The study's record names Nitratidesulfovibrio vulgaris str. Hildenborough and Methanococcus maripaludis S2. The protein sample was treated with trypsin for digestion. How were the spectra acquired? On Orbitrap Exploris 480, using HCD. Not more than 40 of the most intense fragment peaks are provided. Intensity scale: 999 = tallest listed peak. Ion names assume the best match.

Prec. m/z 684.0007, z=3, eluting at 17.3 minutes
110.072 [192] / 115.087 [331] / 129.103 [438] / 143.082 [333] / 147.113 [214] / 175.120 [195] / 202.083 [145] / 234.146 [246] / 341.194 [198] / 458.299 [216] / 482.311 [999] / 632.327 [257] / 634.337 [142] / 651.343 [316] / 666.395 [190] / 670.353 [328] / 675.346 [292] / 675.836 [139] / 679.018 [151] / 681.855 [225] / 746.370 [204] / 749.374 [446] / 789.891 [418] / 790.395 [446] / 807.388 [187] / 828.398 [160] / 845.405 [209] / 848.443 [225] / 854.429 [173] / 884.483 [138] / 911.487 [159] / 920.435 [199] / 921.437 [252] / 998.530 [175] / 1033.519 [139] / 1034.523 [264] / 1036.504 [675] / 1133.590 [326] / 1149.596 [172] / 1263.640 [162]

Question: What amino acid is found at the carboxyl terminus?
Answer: The residue is lysine (K).

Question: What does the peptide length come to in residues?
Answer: Residue count: 20.

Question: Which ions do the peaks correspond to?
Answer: 110.072 -> immonium H, 115.087 -> a2, 129.103 -> y1-18, 143.082 -> b2, 147.113 -> y1, 341.194 -> y3, 632.327 -> y12^2, 681.855 -> y13^2, 746.370 -> y14^2, 749.374 -> y7, 789.891 -> y15^2, 790.395 -> y15^2 iso1, 845.405 -> y16-17^2, 848.443 -> y8, 1036.504 -> y10, 1149.596 -> y11, 1263.640 -> y12

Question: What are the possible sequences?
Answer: AASNQSEVNIGMVGHVDHGK, almost certain, 99%

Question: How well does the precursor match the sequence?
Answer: Error +5.1 ppm vs. calculated m/z 683.9972.

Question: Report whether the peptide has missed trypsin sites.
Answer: None were missed.

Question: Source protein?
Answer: Translation initiation factor 2 subunit gamma (eif2g, Q6LXY6, Methanococcus maripaludis), residues 2 to 21.

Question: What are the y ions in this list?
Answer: y1, y3, y7, y8, y10, y11, y12, y13, y14 and y15.